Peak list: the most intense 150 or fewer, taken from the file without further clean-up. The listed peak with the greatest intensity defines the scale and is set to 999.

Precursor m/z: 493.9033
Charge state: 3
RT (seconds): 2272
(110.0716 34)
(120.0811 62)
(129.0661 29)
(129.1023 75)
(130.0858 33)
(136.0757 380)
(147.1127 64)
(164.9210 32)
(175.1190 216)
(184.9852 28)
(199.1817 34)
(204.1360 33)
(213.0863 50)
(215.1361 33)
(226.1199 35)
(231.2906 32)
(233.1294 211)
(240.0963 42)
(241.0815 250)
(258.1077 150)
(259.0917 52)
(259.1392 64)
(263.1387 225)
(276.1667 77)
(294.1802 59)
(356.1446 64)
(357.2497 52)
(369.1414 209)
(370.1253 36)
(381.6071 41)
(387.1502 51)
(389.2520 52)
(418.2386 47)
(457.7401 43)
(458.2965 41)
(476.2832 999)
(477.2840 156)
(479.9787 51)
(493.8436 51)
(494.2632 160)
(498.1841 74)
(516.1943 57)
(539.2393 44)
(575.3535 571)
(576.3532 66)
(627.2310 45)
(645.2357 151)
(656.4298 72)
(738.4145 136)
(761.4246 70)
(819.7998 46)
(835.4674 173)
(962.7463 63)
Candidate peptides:
#1 EEQEEPYVSLTR 99%
Modifications: none
Elemental formula: C63H98N16O25
Backbone bonds with an ion: 10 of 11
From protein: XK-related protein 2 (XKRX, Q6PP77)
Stretches of unproven order: none
Annotation: y4 476.2832 | y5 575.3535 | imm Y 136.0757 | b2-18 241.0815 | YV internal 263.1387 | y1 175.1190 | b3-18 369.1414 | y7 835.4674 | y4+i 477.2840 | b5 645.2357 | EQ internal 258.1077 | y6 738.4145 | y2 276.1667 | b4-18 498.1841 | y5+i 576.3532 | EEP internal 356.1446 | y2-17 259.1392 | b4 516.1943 | y3 389.2520 | b2 259.0917 | b3 387.1502 | y7(2+) 418.2386 | b5-18 627.2310 | EQ-18 internal 240.0963 | b3-17 370.1253

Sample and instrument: The analysed material came from Homo sapiens. Protease: trypsin. The experiment used HCD for fragmentation.